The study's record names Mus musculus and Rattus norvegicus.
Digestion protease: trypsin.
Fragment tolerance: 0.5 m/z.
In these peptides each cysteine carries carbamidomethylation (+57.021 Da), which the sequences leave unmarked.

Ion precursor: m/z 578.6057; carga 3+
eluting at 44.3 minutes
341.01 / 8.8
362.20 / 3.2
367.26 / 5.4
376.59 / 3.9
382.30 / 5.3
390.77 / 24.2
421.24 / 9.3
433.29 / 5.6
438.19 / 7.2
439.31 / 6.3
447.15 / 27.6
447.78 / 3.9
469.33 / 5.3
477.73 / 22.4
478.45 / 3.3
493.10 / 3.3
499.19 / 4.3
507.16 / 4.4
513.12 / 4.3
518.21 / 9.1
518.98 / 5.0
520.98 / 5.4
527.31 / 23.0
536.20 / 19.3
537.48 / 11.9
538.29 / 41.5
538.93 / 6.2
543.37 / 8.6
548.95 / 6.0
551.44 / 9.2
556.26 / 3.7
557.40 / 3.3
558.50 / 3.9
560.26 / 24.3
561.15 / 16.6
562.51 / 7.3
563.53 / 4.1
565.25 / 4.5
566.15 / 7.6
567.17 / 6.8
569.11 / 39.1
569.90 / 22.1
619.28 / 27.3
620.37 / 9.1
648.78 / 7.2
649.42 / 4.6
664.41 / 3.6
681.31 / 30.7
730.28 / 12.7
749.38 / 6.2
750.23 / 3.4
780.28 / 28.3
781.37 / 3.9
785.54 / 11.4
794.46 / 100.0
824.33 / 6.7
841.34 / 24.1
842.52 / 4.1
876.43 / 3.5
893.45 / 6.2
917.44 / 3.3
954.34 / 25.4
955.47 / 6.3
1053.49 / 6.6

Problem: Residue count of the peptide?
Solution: 14 residues long.

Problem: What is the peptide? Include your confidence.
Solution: GHVCQVVICDQYQK (secure)

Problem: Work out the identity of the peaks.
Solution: {"b(6)(2+) or y(5)(2+)": 341.01, "b(7)(2+)": 390.77, "y(3)-NH3 or y(6)(2+)": 421.24, "y(3)": 438.19, "b(8)(2+)": 447.15, "y(7)(2+)": 477.73, "b(9)-H2O(2+) or y(8)-H2O(2+)": 518.21, "y(8)(2+) or b(9)(2+)": 527.31, "b(5)-NH3": 565.25, "b(11)(2+)": 648.78, "y(5) or b(6)": 681.31, "b(12)(2+)": 730.28, "b(7)": 780.28, "b(7) M+1": 781.37, "b(13)-H2O(2+)": 785.54, "b(13)(2+)": 794.46, "y(6)-NH3": 824.33, "y(6)": 841.34, "y(6) M+1": 842.52, "b(8)-NH3": 876.43, "b(8)": 893.45, "y(7)": 954.34, "y(7) M+1": 955.47}